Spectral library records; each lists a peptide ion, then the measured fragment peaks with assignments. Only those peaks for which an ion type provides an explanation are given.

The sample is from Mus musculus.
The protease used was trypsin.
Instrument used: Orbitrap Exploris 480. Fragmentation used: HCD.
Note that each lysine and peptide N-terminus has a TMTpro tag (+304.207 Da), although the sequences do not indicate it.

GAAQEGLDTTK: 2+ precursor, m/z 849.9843
305.216|50 tag ion
334.243|8 a1
362.238|43 b1
405.281|12 a2
433.276|77 b2
451.323|83 y1
476.319|13 a3
504.314|60 b3
552.371|41 y2
604.378|21 a4
632.373|69 b4
635.410|9 y3-H2O
653.420|100 y3
733.420|12 a5
761.417|79 b5
768.448|60 y4
818.440|41 b6
840.982|10 precursor-H2O^2
841.479|13 precursor-NH3^2
881.534|15 y5
903.525|20 a7
920.543|7 y6-H2O
931.523|45 b7
938.555|64 y6
1029.527|7 b8-NH3
1046.552|85 b8
1049.587|10 y7-H2O
1067.597|37 y7
1147.600|19 b9
1178.635|11 y8-NH3
1195.660|12 y8
1230.638|7 b10-H2O
1248.652|14 b10
1266.696|23 y9
1337.733|8 y10
Assignment confidence: 99%

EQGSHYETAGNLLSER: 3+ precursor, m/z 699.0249
136.077|32 imm Y
175.120|64 y1
305.217|27 tag ion
413.216|13 b5-H2O^2
422.221|67 b5^2
434.260|28 b1
503.753|15 b6^2
504.282|16 y4
562.319|16 b2
568.275|26 b7^2
609.795|15 b8-H2O^2
610.297|21 b8-H2O^2 iso1
619.341|35 b3
678.379|30 a4
688.365|29 b4-H2O
706.374|100 b4
788.430|34 y7
843.433|9 b5
859.468|34 y8
960.518|48 y9
1071.552|22 y10-H2O
1089.562|52 y10
1252.628|50 y11
1253.629|52 y11 iso1
Assignment confidence: 99%

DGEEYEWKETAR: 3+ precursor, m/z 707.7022
136.077|61 imm Y
159.093|33 imm W
175.120|100 y1
246.158|19 y2
305.217|25 tag ion
347.207|38 y3
420.245|44 b1
476.251|15 y4
606.311|20 b3
735.354|50 b4
851.431|27 y11^2
851.933|50 y11^2 iso1
898.420|25 b5
1027.464|36 b6
1094.639|17 y6
1095.639|17 y6 iso1
Assignment confidence: 99%

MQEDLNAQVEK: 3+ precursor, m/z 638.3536
158.093|10 NA-CO internal
186.089|7 NA internal
200.104|10 AQ internal
245.079|7 ED internal
305.217|17 tag ion
357.180|6 QVE internal
408.264|7 a1
436.258|42 b1
451.323|85 y1
562.357|15 y2-H2O
564.318|34 b2
580.367|68 y2
679.436|41 y3
693.362|22 b3
790.379|7 b4-H2O
807.495|14 y4
808.388|100 b4
921.472|26 b5
1035.518|11 b6
1036.519|13 b6 iso1
Assignment confidence: 99%